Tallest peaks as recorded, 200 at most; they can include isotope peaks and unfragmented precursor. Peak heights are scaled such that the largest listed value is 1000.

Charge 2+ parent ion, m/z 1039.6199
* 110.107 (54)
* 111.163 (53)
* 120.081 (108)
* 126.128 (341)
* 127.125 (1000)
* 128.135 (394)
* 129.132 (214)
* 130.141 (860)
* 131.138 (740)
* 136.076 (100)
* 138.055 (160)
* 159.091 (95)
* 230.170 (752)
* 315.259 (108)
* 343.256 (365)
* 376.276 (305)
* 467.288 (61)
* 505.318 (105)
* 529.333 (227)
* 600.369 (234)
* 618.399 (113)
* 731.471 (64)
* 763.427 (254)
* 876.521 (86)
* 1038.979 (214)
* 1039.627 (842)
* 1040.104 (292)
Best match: [TMT6plex]-LWAYLTIEQLLEK[TMT6plex]
ID confidence: 99%
Precursor error: +1.1 ppm; Cleavages seen: 8 of 12; From protein: Inter-alpha-trypsin inhibitor heavy chain H3 (ITIH3, A0ABI8ADJ3)
Explained peaks:
m/z 126.128: reporter
m/z 127.125: reporter
m/z 128.135: reporter
m/z 129.132: reporter
m/z 130.141: reporter
m/z 131.138: reporter
m/z 136.076: imm(Y)
m/z 159.091: imm(W)
m/z 230.170: whole tag
m/z 315.259: a1
m/z 343.256: b1
m/z 376.276: y1
m/z 505.318: y2
m/z 529.333: b2
m/z 600.369: b3
m/z 618.399: y3
m/z 763.427: b4
m/z 876.521: b5

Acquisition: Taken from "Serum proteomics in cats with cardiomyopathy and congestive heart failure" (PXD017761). Sample source (organism): Felis catus. The sample: material: serum. Proteolysis: trypsin. The instrument in this experiment was Q Exactive.